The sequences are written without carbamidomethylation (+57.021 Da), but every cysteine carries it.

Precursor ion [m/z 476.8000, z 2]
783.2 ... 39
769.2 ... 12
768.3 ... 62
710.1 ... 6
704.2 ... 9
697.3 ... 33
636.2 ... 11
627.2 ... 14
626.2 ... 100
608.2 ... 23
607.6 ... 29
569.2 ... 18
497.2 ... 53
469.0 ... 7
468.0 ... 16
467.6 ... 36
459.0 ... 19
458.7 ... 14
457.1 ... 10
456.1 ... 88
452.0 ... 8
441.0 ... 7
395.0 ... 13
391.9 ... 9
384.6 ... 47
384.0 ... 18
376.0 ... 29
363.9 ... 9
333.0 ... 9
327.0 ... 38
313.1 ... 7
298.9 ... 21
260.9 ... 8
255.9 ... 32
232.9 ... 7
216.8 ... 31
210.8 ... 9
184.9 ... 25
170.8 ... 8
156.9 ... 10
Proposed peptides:
* IAAAGLPIAR [50%]
* LAAAGLPIAR [50%]
Measured neutral mass: 951.585 Da
Peaks accounted for (first sequence): 156.9 y1-H2O or a2; 184.9 b2; 255.9 b3; 298.9 a4; 327.0 b4; 384.0 b5; 384.6 y8++; 456.1 y4; 457.1 y4 isotope; 467.6 prec-H2O++; 497.2 b6; 569.2 y5; 626.2 y6; 627.2 y6 isotope; 697.3 y7; 768.3 y8; 769.2 y8 isotope

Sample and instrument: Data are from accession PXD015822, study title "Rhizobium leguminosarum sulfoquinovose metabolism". This one is from Rhizobium cf. leguminosarum. Recorded for this sample: material: whole cell lysate; treatment: sulfoquinovose. The protease here was trypsin. The measurements used LTQ Orbitrap Elite as the mass spectrometer and CID for fragmentation. MS2 resolution: low (0.5 m/z tolerance).